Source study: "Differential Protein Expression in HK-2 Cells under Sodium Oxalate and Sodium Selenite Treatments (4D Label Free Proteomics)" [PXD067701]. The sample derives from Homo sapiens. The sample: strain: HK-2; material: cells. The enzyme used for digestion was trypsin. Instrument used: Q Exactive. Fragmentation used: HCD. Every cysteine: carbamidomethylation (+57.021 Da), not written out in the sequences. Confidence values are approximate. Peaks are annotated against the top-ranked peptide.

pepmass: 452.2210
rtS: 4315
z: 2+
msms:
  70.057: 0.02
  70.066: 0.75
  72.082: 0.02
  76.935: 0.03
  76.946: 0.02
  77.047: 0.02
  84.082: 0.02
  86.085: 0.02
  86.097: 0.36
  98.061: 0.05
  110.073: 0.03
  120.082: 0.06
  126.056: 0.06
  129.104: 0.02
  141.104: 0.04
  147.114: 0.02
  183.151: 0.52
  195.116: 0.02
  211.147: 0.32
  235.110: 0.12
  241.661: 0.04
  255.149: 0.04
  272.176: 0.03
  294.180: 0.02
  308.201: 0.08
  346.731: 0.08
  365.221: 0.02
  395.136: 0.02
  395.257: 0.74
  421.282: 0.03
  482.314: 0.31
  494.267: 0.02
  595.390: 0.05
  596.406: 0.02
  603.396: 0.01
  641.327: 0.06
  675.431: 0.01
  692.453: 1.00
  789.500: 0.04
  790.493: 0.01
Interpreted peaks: a(2) = 235.110 | F immonium = 120.082 | y(5) = 641.327 | y(1) = 147.114 | y(2) = 294.180 | y(4) = 494.267 | y(3) = 365.221 | y(1)-H2O = 129.104 | K-NH3 immonium = 84.082
Peptide matches: {"DFFEAFK": "85%"}
Modifications: none | Calculated mass: 902.4174 Da | Precursor error: +11.1 ppm | Explained intensity: 7% | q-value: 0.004 | Protein match: COP9 signalosome complex subunit 2 (COPS2, P61201) | Residues: 257-263 | Observed mass: 902.427 Da | Cleavage: one end was not made by the enzyme | Stretches of unproven order: D1-F2